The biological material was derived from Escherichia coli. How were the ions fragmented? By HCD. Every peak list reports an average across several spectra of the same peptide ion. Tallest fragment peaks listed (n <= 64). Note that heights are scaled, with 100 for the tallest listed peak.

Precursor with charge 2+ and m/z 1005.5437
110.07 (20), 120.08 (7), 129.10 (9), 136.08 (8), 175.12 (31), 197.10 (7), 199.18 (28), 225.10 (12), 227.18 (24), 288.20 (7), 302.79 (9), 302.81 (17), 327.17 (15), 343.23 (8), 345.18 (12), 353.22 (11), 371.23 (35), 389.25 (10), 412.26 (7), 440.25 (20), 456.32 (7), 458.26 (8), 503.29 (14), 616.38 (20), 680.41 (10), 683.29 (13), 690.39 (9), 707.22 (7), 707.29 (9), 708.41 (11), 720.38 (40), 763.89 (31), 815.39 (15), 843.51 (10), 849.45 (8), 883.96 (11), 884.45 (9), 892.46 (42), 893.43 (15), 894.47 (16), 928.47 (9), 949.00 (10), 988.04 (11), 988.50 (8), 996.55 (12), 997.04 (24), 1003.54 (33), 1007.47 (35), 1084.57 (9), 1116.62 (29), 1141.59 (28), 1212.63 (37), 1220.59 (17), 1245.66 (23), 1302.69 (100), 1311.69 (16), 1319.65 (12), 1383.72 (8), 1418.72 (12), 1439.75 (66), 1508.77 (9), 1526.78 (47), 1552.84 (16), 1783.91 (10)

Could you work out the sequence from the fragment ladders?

Precursor m/z 1005.5437, charge 2+, neutral mass 2009.073 Da.

Start at 19.018 (water plus a proton) and follow the y series from the C-terminus:
y1 175.12: +156.10 = R
y2 288.20: +113.08 = L/I
y3 389.25: +101.05 = T
y4 503.29: +114.04 = N
y5 616.38: +113.09 = L/I
y7 843.51: +227.13 = tentatively A + R, or L/I + N, or Q + V, order unknown
y 1003.54: +160.03 = tentatively C + G, order unknown
y 1116.62: +113.08 = L/I
y 1245.66: +129.04 = E
y 1302.69: +57.03 = G
y 1439.75: +137.06 = H
y 1526.78: +87.03 = S
y 1783.91: +257.13 = tentatively A + W, or E + K, or R + T, order unknown
Whole peptide (MH+) minus the last y ion: 226.17 = a mass that would fit L/I + L/I

b ladder from the N-terminus, baseline proton = 1.007:
b2 227.18: +226.17 = a mass that would fit L/I + L/I
b4 371.23: +144.05 = tentatively G + S, order unknown
b 708.41: +337.18 = a gap, left open
b 894.47: +186.06 = tentatively W, or A + D, or E + G, order unknown

Given the precursor mass, the b ion at 371.23 and the y ion at 1526.78 break bonds that are 113.08 apart: L/I

Putting the steps together: [gap 226.17][gap 144.05]LSHGEL[gap 160.03][gap 227.13]LNTLR. This is not a full sequence. L stands for leucine or isoleucine, which have the same mass.

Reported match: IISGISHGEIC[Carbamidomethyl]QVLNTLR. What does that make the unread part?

The gap of 226.17 is II, calculated 226.168.
The gap of 144.05 is SG, calculated 144.053.
The gap of 160.03 is C[Carbamidomethyl], calculated 160.031.
The gap of 227.13 is QV, calculated 227.127.
The whole peptide comes to 2009.073 Da, against 2009.073 measured.

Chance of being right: 99%
Assigned peaks:
1302.69: y11
1439.75: y12
1526.78: y13
892.46: y16^2+
720.38: y12^2+
371.23: b4
1003.54: y8
763.89: y13^2+
175.12: y1
1116.62: y9
199.18: a2
227.18: b2
997.04: p-17^2+
1245.66: y10
616.38: y5
110.07: imm. H
894.47: b9
503.29: y4
345.18: int SGIS
225.10: int SH
996.55: p-18^2+
353.22: b4-18
708.41: b7
883.96: y16-17^2+
389.25: y3
680.41: a7
1783.91: y16
949.00: y17^2+
843.51: y7
1508.77: y13-18
884.45: y16-17^2+ isotope
690.39: b7-18
343.23: a4
288.20: y2
197.10: int SH-28